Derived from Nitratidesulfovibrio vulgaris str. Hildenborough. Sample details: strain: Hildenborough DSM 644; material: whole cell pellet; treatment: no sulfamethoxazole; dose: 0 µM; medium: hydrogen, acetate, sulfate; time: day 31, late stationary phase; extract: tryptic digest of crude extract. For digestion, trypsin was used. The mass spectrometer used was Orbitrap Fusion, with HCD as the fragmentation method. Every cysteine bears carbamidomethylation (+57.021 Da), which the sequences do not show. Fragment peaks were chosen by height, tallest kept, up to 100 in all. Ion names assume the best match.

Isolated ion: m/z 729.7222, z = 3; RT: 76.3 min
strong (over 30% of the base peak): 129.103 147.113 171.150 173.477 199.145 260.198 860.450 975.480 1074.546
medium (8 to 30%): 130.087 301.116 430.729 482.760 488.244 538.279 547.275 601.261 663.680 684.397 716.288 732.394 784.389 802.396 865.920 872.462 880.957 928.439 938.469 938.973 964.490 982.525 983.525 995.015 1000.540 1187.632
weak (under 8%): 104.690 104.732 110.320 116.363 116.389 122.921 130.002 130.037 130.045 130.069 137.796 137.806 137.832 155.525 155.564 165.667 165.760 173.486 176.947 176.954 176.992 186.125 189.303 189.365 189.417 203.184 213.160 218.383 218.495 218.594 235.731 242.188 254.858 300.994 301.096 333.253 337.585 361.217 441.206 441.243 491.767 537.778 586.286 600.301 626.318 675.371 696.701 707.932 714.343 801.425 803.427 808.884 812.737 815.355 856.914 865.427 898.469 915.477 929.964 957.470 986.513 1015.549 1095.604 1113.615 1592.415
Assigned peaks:
y1 +K: 147.113
y2 +I: 260.198
y5 +GDD: 547.275
y6 +K: 675.371
y7 +G: 732.394
y8 +A: 803.427
y9 +G: 860.450
y9^2: 430.729
y10 +D: 975.480
y10^2: 488.244
y11 +V: 1074.546
y11^2: 537.778
y12 +I: 1187.632
y17^2: 880.957
y18^2 +D: 938.469
y19^2 +I: 995.015
y19^3: 663.680
y20^3 +V: 696.701
b2 +VV: 199.145
b6: 684.397
b9 +NTT: 1000.540
b10 +I: 1113.615
b19^2: 964.490
y1-H2O: 129.103
y1-NH3: 130.087
y2-H2O: 242.188
y10-H2O: 957.470
y18-NH3^2: 929.964
b8-H2O^2: 441.243
b9-H2O: 982.525
b9-H2O^2: 491.767
b10-H2O: 1095.604
b18-NH3^2: 898.469
a2: 171.150
GK internal: 186.125
VI internal: 213.160
DGAG internal: 301.116
y18^2 iso1: 938.973
b9-H2O iso1: 983.525
Best hit: VVIDKENTTIVDGAGKGDDIK
How sure: confident, 99%
Modified residues: none
Formula: C93H159N25O35
Monoisotopic mass: 2186.1430 Da
Precursor mass error: +0.8 ppm
Bond coverage: 15 of 20
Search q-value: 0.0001
Protein match: Chaperonin GroEL (groEL, Q72AL6)
Position in protein: 323-343
Organism: Nitratidesulfovibrio vulgaris
Precursor neutral mass: 2186.145 Da
Order taken from the database: K5-E6, N7-T9, G17-D19